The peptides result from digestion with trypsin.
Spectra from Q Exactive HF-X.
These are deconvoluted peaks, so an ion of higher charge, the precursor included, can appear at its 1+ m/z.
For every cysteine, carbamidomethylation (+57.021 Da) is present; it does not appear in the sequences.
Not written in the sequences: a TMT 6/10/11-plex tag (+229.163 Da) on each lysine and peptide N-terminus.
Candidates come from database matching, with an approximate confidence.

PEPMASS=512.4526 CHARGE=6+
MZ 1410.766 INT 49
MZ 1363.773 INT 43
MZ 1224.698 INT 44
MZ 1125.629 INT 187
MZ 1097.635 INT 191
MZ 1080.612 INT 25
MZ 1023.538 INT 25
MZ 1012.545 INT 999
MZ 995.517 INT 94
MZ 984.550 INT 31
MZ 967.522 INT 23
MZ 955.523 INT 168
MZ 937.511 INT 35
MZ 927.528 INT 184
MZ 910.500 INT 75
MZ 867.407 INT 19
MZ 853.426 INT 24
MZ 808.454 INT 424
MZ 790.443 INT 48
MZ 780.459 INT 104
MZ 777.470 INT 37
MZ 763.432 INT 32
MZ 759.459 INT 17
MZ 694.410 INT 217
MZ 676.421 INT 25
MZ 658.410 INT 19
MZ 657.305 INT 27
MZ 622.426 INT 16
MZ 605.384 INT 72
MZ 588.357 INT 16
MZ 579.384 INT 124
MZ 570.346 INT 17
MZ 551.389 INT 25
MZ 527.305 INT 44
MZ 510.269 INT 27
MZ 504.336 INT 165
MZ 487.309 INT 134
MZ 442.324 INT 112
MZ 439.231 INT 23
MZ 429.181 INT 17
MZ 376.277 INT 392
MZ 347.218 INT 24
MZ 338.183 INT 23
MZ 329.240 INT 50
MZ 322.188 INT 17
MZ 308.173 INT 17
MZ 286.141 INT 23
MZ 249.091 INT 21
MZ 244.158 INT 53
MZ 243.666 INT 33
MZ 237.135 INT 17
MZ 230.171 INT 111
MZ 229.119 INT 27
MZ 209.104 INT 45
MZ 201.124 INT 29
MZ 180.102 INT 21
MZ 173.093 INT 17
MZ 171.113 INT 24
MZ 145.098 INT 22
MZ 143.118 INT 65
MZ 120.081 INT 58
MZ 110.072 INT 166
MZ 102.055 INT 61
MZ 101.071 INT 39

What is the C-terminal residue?
Lysine, i.e. K.

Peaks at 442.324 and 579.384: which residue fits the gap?
The gap amounts to 137.060; the matching residue is histidine (H) at residue mass 137.059.

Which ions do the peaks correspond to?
{"376.277": "y1 +K", "504.336": "y2 +Q", "605.384": "y3 +T", "676.421": "y4 +A", "777.470": "y5 +T", "329.240": "b1 +V", "442.324": "b2 +I", "579.384": "b3 +H", "694.410": "b4 +D", "808.454": "b5 +N", "955.523": "b6 +F", "1012.545": "b7 +G", "1125.629": "b8 +I", "1224.698": "b9 +V", "1410.766": "b11 +EG", "487.309": "y2-17", "244.158": "y2-17^2+", "588.357": "y3-17", "658.410": "y4-18", "759.459": "y5-18", "790.443": "b5-18", "937.511": "b6-18", "995.517": "b7-17", "551.389": "a3", "780.459": "a5", "927.528": "a6", "984.550": "a7", "1097.635": "a8", "143.118": "int GI-28", "145.098": "int TA-28", "171.113": "int GI", "173.093": "int TA", "201.124": "int TV", "209.104": "int HA", "229.119": "int VE", "237.135": "int VH", "249.091": "int M[Oxidation]T", "286.141": "int VEG", "308.173": "int VHA", "322.188": "int HAI", "338.183": "int TVH", "439.231": "int TTVH", "101.071": "imm(Q)", "102.055": "imm(E)", "110.072": "imm(H)", "120.081": "imm(F)", "230.171": "cleaved tag"}

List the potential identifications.
VIHDNFGIVEGLM[Oxidation]TTVHAITATQK
Probability correct: 0.99

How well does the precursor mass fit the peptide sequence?
Theoretical m/z = 512.4528, thus error = -0.5 ppm.

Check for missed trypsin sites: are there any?
No.

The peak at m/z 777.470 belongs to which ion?
What appears at m/z 777.470 is y5, namely the last 5 residues (TATQK), charge 1+.